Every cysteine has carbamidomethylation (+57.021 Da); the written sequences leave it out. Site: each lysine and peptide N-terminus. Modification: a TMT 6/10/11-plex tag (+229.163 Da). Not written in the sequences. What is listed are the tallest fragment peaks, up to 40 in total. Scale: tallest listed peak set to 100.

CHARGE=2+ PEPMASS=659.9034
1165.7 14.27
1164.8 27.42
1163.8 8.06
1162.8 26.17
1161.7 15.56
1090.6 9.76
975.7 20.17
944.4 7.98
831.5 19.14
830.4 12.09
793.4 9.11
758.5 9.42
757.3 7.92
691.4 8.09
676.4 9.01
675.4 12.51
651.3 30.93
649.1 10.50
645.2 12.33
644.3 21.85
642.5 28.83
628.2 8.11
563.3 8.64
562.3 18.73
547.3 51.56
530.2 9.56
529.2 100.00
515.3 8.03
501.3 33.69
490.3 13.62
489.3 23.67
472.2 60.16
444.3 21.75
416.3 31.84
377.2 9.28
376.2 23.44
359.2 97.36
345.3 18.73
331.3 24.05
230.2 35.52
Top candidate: DGLELSVK (99%)
Modifications: only the fixed ones; Calculated mass: 1317.7910 Da; Precursor error: +1.0 ppm; Matched intensity: 27%; Cleavages seen: 5 of 7; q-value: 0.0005; Taxon: Paratrimastix pyriformis; Observed mass: 1317.792 Da
Peak annotations:
359.2 y1-17
651.3 precursor-18^2+
376.2 y1
644.3 b4
345.3 b1
562.3 y3
675.4 y4
563.3 y3 isotope
515.3 b3
757.3 b5

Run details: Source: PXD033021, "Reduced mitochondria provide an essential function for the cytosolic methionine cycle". Derived from Paratrimastix pyriformis. Experimental condition: material: cells; tmt channels: differential centrifugation subcellular fractions (LOPIT). Digestion enzyme: trypsin. Spectra were recorded on Orbitrap Fusion using CID fragmentation. Low-resolution MS/MS; allow 0.5 m/z on fragment masses.